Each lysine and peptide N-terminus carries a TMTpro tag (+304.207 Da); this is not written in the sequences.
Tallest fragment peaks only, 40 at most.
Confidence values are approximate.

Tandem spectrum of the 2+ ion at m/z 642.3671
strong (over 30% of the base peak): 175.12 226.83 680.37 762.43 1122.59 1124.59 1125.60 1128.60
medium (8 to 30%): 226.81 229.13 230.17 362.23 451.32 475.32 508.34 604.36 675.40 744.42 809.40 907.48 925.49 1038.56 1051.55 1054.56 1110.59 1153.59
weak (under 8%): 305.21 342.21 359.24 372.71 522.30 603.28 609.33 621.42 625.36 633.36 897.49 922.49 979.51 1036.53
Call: GLEASYLAR
P(correct): 99%
Molecular formula: C51[13C]7H95N13[15N]2O17
Theoretical neutral mass: 1282.7206 Da
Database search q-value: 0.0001
Source protein: Transcription elongation factor GreA/GreB C-terminal domain-containing protein (Bd3631, Q6MHB9)
Position in protein: 47-55
Organism: Bdellovibrio bacteriovorus
Neutral mass: 1282.720 Da
Stretches of unproven order: none
Assignments: 175.12 = y1, 359.24 = y3, 522.30 = y4, 609.33 = y5, 680.37 = y6, 809.40 = y7, 922.49 = y8, 362.23 = b1, 475.32 = b2, 604.36 = b3, 675.40 = b4, 762.43 = b5, 925.49 = b6, 1038.56 = b7, 229.13 = y2-NH3, 342.21 = y3-NH3, 744.42 = b5-H2O, 907.48 = b6-H2O, 633.36 = precursor-H2O++, 305.21 = whole tag

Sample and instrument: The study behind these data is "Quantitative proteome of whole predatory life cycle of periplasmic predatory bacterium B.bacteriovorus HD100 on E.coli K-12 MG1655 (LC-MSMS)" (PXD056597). Organism of origin: Bdellovibrio bacteriovorus HD100. Sample conditions: strain: HD100 and K-12 MG1655; material: cell pellet; genotype: wild type; medium: Ca/HEPES buffer. Digest: trypsin. Instrument used: Orbitrap Fusion Lumos.